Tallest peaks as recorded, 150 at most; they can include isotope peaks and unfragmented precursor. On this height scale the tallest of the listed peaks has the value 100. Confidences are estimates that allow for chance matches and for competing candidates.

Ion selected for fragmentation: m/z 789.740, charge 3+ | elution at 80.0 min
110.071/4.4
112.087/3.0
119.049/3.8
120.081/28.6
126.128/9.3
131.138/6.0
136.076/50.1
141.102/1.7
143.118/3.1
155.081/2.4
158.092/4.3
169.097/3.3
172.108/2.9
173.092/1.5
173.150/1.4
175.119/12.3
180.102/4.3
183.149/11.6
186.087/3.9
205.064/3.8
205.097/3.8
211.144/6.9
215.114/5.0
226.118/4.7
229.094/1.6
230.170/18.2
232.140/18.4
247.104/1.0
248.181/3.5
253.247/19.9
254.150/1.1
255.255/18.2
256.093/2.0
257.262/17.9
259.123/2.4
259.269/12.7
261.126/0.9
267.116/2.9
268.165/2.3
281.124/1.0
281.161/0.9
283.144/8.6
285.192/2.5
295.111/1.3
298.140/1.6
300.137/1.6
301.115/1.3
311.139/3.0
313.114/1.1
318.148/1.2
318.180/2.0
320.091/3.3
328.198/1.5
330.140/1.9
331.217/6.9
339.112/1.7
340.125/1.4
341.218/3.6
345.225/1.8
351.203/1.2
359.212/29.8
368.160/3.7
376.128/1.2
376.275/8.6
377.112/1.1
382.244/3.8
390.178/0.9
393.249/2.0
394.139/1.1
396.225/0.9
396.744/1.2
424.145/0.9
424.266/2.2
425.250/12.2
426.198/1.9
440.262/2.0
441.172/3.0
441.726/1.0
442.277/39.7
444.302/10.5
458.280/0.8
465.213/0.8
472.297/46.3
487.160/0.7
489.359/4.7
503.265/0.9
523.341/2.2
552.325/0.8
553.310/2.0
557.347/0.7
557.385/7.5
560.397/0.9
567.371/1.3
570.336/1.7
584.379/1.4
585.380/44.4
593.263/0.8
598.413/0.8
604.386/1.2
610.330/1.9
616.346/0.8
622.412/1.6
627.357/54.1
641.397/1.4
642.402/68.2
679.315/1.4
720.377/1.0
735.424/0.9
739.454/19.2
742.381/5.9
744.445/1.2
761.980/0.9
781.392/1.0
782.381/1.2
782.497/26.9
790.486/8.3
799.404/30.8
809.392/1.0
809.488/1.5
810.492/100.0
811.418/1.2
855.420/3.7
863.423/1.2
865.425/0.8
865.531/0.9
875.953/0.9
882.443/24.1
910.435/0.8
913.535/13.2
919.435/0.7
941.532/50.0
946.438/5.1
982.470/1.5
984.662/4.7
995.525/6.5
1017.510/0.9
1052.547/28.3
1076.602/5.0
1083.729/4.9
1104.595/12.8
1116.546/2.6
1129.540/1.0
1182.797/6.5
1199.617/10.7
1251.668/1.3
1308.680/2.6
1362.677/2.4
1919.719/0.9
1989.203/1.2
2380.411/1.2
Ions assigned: y1+ +R at 175.119, y2+ +G at 232.140, y3+ +I at 345.225, y4+ +P at 442.277, y5+ +Q at 570.336, y6+ +G at 627.357, y7+ +D at 742.381, y8+ +G at 799.404, y9+ +M[+15.9949] at 946.438, y11+ +GL at 1116.546, b1+ +[+229.1629]-E at 359.212, b2+ +L at 472.297, b3+ +I at 585.380, b4+ +G at 642.402, b5+ +P at 739.454, b6+ +A at 810.492, b7+ +M at 941.532, b8+ +Y at 1104.595, b9+ +F at 1251.668, b10+ +G at 1308.680, y1-NH3+ at 158.092, y2-NH3+ at 215.114, y3-NH3+ at 328.198, y4-H2O+ at 424.266, y4-NH3+ at 425.250, y5-NH3+ at 553.310, y6-NH3+ at 610.330, y8-H2O+ at 781.392, y8-NH3+ at 782.381, y9-CH4SO+ at 882.443, y9-NH3++ at 465.213, y10-CH4SO+ at 995.525, y11-CH4SO+ at 1052.547, y12-CH4SO+ at 1199.617, y13-CH4SO+ at 1362.677, b3-H2O+ at 567.371, a1+ at 331.217, a2+ at 444.302, a3+ at 557.385, a6+ at 782.497, a7+ at 913.535, a8+ at 1076.602, int(PA-CO) at 141.102, int(GP) at 155.081, int(PA) at 169.097, int(PI-CO) at 183.149, int(GQ) at 186.087, int(M[+15.9949]G) at 205.064, int(FG) at 205.097, int(PI) at 211.144, int(QP) at 226.118, int(LM[+15.9949]) at 261.126, int(MY-CO) at 267.116, int(IGP) at 268.165, int(YF-CO) at 283.144, int(MY) at 295.111, int(PAM) at 300.137, int(DGQ) at 301.115, int(YF) at 311.139, int(GLM[+15.9949]) at 318.148, int(FGL) at 318.180, int(M[+15.9949]GD) at 320.091, int(YFG) at 368.160, int(M[+15.9949]GDG) at 377.112, int(GQPI) at 396.225, R-NH3 immonium at 112.087, F immonium at 120.081, Y immonium at 136.076, intact tag at 230.170, reporter at 126.128, reporter at 131.138
Proposed peptide: [+229.1629]-ELIGPAMYFGLM[+15.9949]GDGQPIGR
Certainty: 99%
Lower-ranked matches: none
Modified residues: a TMT 6/10/11-plex tag on the N-terminus and oxidation on M12
Molecular formula: C103[13C]4H168N25[15N]O30S2
Calculated monoisotopic mass: 2366.1966 Da
Share of listed intensity explained: 81%
Observed mass: 2366.198 Da
Residues whose order the peaks leave open: none

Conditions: The sample comes from Lathyrus oleraceus subsp. oleraceus. Sample conditions: material: seed protein isolate. The sample was digested using trypsin. The measurements were made on Q Exactive.